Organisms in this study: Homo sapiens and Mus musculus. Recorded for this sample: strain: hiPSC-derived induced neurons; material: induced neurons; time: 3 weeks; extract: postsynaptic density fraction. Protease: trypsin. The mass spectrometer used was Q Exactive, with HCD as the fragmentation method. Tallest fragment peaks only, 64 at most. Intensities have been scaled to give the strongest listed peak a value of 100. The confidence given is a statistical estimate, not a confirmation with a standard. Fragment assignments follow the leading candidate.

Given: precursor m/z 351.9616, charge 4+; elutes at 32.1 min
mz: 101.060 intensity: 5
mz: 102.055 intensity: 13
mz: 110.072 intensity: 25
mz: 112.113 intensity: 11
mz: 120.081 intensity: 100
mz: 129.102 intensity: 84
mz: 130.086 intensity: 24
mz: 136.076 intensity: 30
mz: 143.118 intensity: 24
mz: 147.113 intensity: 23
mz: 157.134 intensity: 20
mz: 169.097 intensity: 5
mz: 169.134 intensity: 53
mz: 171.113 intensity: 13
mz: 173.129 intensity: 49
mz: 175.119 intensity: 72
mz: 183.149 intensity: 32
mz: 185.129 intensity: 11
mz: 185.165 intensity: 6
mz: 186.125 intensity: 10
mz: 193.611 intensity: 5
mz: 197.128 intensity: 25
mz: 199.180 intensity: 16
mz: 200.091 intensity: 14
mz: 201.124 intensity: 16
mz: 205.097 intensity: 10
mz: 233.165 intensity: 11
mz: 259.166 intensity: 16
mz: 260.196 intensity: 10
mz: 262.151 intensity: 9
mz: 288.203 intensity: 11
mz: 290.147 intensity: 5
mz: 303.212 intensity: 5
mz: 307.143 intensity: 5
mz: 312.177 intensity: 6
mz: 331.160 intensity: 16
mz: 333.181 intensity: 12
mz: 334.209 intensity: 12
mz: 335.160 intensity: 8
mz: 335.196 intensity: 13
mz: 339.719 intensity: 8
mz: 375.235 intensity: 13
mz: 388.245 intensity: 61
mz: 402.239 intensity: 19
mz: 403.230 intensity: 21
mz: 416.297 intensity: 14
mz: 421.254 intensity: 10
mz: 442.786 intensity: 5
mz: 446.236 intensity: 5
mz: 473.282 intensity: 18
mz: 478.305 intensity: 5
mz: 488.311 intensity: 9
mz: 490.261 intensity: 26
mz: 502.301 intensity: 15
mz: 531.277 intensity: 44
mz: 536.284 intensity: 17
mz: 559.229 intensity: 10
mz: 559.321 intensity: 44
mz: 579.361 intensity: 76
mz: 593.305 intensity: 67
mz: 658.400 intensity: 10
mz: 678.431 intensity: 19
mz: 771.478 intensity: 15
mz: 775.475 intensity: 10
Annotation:
ion	m/z
y1	175.119
y2	303.212
y3	416.297
y4	579.361
y5	678.431
y5++	339.719
y6	775.475
y6++	388.245
y6+++	259.166
y10+++	402.239
b2	201.124
b5	531.277
a2	173.129
internal-KSD	331.160
imm(Y)	136.076
Likeliest peptide: SIKSDVPVYLKR
Estimated confidence: very strong
Modifications: none
Theoretical neutral mass: 1403.8136 Da
Error: +2.6 ppm
Matched intensity: 33%
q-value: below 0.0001
Neutral mass: 1403.817 Da